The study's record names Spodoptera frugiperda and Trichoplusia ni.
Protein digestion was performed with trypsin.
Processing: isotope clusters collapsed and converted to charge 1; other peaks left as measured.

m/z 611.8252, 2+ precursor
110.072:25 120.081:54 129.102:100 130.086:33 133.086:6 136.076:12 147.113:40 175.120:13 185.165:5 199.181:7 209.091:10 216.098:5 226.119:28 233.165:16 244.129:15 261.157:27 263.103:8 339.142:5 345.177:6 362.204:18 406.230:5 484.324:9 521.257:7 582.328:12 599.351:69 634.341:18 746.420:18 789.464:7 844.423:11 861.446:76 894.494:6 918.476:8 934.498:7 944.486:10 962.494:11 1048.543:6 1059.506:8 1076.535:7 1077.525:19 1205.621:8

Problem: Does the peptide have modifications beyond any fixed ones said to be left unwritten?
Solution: None.

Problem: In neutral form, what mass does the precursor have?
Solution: Using (m/z − 1.00728) × 2, the mass is 1221.636 Da.

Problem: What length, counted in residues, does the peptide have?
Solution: The peptide has 10 residues.

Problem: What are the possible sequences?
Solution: RLTLDFDTNK
Certainty: 99%

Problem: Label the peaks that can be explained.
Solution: 120.081 immonium F, 129.102 y1-H2O, 130.086 y1-NH3, 147.113 y1, 216.098 internal TN, 244.129 y2-NH3, 261.157 y2, 263.103 internal DF, 345.177 y3-NH3, 362.204 y3, 484.324 b4, 582.328 b5-NH3, 599.351 b5, 746.420 b6, 844.423 b7-NH3, 861.446 b7, 934.498 a8, 944.486 b8-H2O, 962.494 b8, 1048.543 a9, 1059.506 b9-NH3, 1076.535 b9

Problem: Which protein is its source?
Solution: Small ribosomal subunit protein eS17 (RpS17, Q962R2, Spodoptera frugiperda), residues 23 to 32; the same sequence is also encoded elsewhere (other genes: 1).

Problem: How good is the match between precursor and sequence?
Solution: Using the theoretical m/z of 611.8250, one obtains an error of +0.4 ppm.

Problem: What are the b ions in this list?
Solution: b4, b5, b6, b7, b8 and b9.